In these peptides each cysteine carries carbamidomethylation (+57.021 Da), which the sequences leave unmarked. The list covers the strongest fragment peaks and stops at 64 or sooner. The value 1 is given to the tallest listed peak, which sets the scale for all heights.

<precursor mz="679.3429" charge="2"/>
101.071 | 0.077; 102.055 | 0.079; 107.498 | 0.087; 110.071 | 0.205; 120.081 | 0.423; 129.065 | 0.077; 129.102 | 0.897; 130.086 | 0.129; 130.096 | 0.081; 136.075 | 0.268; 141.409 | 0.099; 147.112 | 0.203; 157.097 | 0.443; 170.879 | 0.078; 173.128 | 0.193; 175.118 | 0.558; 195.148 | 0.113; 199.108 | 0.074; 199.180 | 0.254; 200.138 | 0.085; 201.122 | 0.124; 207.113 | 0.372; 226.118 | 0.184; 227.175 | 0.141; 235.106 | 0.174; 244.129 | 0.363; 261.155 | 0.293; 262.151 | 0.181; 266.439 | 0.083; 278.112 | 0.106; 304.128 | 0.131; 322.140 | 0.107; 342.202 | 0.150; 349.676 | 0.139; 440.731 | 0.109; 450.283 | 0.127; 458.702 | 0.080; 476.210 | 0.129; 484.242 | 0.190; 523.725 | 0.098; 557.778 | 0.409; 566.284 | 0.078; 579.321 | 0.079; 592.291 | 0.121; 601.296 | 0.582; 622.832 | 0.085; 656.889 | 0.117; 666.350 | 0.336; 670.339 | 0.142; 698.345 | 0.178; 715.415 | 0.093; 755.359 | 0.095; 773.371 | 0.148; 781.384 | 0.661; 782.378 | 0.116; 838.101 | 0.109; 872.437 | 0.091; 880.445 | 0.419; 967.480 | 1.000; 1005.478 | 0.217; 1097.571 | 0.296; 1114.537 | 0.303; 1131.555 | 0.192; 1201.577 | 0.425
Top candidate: GVSFSVDSEFKR, probability 99%
Elemental formula: C60H92N16O20 | Mass error: +2.8 ppm | Share of listed intensity explained: 62% | Backbone bonds with an ion: 9 of 11 | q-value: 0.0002 | Measured neutral mass: 1356.671 Da | Order not fixed by the main ion series: G1-V2, F10-K11
Labelled peaks:
* 967.480 = y8
* 129.102 = a2
* 781.384 = y6
* 601.296 = y10++
* 175.118 = y1
* 157.097 = b2
* 1201.577 = y10
* 120.081 = F immonium
* 880.445 = y7
* 557.778 = y9++
* 207.113 = int SF-CO
* 244.129 = b3
* 666.350 = y5
* 1114.537 = y9
* 484.242 = y8++
* 226.118 = b3-H2O
* 235.106 = int SF
* 670.339 = p-H2O++
* 304.128 = int SFS-H2O
* 450.283 = y3
* 592.291 = b11++
* 440.731 = y7++
* 322.140 = int SFS
* 102.055 = E immonium
* 579.321 = y4

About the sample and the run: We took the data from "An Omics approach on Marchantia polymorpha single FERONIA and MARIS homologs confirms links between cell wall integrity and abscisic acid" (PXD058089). Material from Marchantia polymorpha was analysed. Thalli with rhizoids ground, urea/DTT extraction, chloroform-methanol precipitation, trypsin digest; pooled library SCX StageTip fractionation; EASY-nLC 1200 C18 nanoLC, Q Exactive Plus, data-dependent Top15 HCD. Recorded for this sample: run type: fraction series; material: thallus with rhizoids; pooled conditions: Tak-1, Tak-2, Mpfer-1, Mpmri-1; extract: strong cation exchange fractionation; fraction: SCX fraction 8. The enzyme used for digestion was trypsin. Run on Q Exactive Plus, fragmented with HCD.